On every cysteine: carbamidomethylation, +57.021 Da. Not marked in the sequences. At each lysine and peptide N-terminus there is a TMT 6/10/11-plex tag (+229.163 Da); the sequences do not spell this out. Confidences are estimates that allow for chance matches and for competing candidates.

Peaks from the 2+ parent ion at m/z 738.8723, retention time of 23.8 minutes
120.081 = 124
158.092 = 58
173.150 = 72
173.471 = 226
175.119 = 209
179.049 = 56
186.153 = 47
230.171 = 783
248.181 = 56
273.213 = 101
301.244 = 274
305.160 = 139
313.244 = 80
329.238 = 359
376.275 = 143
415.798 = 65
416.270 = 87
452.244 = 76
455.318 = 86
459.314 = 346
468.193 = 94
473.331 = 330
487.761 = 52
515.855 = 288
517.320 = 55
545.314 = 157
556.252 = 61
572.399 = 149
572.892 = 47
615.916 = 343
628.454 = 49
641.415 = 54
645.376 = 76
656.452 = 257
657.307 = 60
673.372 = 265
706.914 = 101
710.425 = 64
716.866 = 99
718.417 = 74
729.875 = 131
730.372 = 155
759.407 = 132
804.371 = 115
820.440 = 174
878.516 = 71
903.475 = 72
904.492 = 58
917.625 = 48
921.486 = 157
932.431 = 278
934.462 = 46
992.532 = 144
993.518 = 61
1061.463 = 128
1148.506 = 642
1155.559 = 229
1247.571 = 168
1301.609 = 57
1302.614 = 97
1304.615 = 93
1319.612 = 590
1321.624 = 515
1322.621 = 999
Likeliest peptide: VSEQFTAM[+31.9898]FR
Match confidence: 0.90
Mods: dioxidation on M8
Formula: C62[13C]4H102N15[15N]O20S
Precursor mass error: +1.3 ppm
Explained intensity: 46%
Protein match: Tubulin beta-1/beta-2 chain (TUBB1, P04690)
Position in protein: 381-390
Species: Chlamydomonas reinhardtii
Precursor neutral mass: 1475.730 Da
Stretches of unproven order: none
Peak identities:
- intact tag, 230.171
- y9, 1148.506
- b1, 329.238
- y7, 932.431
- a1, 301.244
- b4, 673.372
- b8, 1155.559
- y1, 175.119
- b5, 820.440
- b3, 545.314
- b6, 921.486
- prec-H2O^2+ isotope, 730.372
- b7, 992.532
- y2-NH3, 305.160
- prec-H2O^2+, 729.875
- y8, 1061.463
- imm F, 120.081
- y6, 804.371
- b9, 1302.614
- y3-NH3, 468.193
- b2, 416.270
- a4, 645.376
- b6-H2O, 903.475
- y4, 556.252
- y5, 657.307
- y1-NH3, 158.092
- a3, 517.320

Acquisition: The sample was obtained from Chlamydomonas reinhardtii. Enzyme: trypsin. Fragmentation by HCD; spectra measured on Orbitrap Fusion.